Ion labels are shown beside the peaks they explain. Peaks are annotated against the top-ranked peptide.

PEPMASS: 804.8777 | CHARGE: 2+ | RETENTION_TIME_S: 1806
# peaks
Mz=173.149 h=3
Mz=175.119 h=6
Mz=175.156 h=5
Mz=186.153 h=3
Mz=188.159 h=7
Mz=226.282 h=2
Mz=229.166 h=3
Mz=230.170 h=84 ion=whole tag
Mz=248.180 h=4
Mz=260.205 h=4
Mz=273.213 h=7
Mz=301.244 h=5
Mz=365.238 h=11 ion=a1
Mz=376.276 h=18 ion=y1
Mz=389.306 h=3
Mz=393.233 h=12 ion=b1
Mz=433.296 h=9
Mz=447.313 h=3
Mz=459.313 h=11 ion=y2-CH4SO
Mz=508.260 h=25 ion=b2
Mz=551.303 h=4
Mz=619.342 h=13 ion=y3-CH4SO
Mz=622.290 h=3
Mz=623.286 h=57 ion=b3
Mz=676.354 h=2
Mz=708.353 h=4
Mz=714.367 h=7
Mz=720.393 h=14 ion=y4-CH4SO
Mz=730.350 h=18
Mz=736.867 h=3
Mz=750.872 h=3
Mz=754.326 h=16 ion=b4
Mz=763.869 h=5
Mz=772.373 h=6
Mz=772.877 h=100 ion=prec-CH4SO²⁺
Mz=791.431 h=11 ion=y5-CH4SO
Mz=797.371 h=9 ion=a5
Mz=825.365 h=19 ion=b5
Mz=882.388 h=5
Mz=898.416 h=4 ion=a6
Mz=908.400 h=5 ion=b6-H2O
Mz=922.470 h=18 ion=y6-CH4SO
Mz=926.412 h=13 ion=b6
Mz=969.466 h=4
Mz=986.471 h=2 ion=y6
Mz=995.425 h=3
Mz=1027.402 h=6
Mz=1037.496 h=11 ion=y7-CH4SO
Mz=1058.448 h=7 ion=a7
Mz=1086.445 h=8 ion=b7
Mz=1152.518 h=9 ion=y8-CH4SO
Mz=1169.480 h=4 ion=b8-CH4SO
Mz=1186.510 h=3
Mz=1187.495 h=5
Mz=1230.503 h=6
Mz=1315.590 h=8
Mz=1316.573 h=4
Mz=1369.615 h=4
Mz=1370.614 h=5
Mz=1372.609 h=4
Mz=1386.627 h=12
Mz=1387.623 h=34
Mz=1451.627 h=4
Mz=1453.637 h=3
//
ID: [+229.1629]-YDDMATC[+57.0215]M[+15.9949]K[+229.1629] [confident, 99%]
Formula: C61[13C]8H111N13[15N]2O22S3
Calculated monoisotopic mass: 1607.7399 Da
Precursor mass error: +0.6 ppm
Share of listed intensity explained: 68%
Cleavages seen: 8 of 8
Measured neutral mass: 1607.741 Da
Stretches of unproven order: none

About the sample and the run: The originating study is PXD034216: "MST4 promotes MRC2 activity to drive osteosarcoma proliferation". Source organism: Homo sapiens. Experimental condition: strain: SaOS-2; material: osteosarcoma cells; tmt mix: MST4 overexpression and empty vector control, three replicates each. The digesting enzyme was trypsin. Acquisition: HCD on Orbitrap Fusion.